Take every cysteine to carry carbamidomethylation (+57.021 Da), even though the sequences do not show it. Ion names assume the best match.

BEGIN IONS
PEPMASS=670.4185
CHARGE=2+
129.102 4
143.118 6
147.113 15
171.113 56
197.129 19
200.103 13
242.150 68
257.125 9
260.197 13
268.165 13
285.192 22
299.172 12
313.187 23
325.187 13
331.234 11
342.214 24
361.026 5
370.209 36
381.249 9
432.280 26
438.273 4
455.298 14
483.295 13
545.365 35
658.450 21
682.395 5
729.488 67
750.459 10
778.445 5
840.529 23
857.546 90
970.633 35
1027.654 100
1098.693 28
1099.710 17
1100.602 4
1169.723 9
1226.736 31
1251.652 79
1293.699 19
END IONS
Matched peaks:
147.113 → y1 +K
260.197 → y2 +L
331.234 → y3 +A
432.280 → y4 +T
545.365 → y5 +L
658.450 → y6 +I
729.488 → y7 +A
857.546 → y8 +Q
970.633 → y9 +L
1027.654 → y10 +G
1098.693 → y11 +A
1169.723 → y12 +A
171.113 → b2 +LG
242.150 → b3 +A
313.187 → b4 +A
370.209 → b5 +G
483.295 → b6 +L
682.395 → b8 +QA
129.102 → y1-H2O
778.445 → b9-NH3
143.118 → a2
285.192 → a4
342.214 → a5
455.298 → a6
200.103 → int(QA)
257.125 → int(GAAG)
299.172 → int(GLQ)
Interpretation: LGAAGLQAILTALK
Probability correct: 99%
Modified residues: none | Molecular formula: C61H110N16O17 | Precursor error: -0.8 ppm | Intensity explained: 75% | Bonds covered: 12 of 13 | Organism: Trichoplusia ni | Neutral mass: 1338.822 Da

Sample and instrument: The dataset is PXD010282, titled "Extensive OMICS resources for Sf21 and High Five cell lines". The study covers Spodoptera frugiperda and Trichoplusia ni. Recorded for this sample: strain: High Five; material: cells; extract: tryptic peptides, high pH reversed-phase prefractionated; method: MaxQuant Andromeda peak list, HCD FTMS. Digestion of the proteins employed trypsin. Fragment m/z values are singly charged equivalents where a charge could be assigned, and as recorded otherwise.